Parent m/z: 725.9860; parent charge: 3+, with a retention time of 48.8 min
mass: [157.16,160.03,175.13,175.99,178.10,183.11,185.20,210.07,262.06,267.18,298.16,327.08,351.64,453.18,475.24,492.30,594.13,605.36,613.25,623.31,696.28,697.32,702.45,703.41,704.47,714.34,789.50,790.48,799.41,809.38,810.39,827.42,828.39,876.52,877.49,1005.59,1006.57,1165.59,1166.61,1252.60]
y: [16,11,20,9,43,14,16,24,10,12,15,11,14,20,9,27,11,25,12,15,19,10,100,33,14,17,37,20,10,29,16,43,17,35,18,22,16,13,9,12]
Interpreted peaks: 175.13 y_1 +R; 492.30 y_4 +STE; 605.36 y_5 +L; 702.45 y_6 +P; 789.50 y_7 +S; 876.52 y_8 +S; 1005.59 y_9 +E; 1165.59 y_10 +C(+57.02); 1252.60 y_11 +S; 453.18 b_3 +WEH; 613.25 b_4 +C(+57.02); 714.34 b_5 +T; 827.42 b_6 +I; 157.16 y_1-H2O; 475.24 y_4-NH3; 298.16 b_2-H2O; 696.28 b_5-H2O; 809.38 b_6-H2O; 799.41 a_6; 697.32 b_5-H2O 13C; 703.41 y_6 13C; 790.48 y_7 13C; 810.39 b_6-H2O 13C; 828.39 b_6 13C; 877.49 y_8 13C; 1006.57 y_9 13C; 1166.61 y_10 13C
Putative IDs:
1. WEHC(+57.02)TIPSC(+57.02)ESSPLSTER | 99%
Molecular formula: C90H138N26O33S2; Mass error: +0.0 ppm; Backbone bonds with an ion: 13 of 17; Precursor neutral mass: 2174.936 Da; Order taken from the database: W1-H3, S15-E17

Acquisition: Peptides were generated by digestion with trypsin. The experiment used HCD for fragmentation. Expect fragment mass errors of up to 0.5 m/z.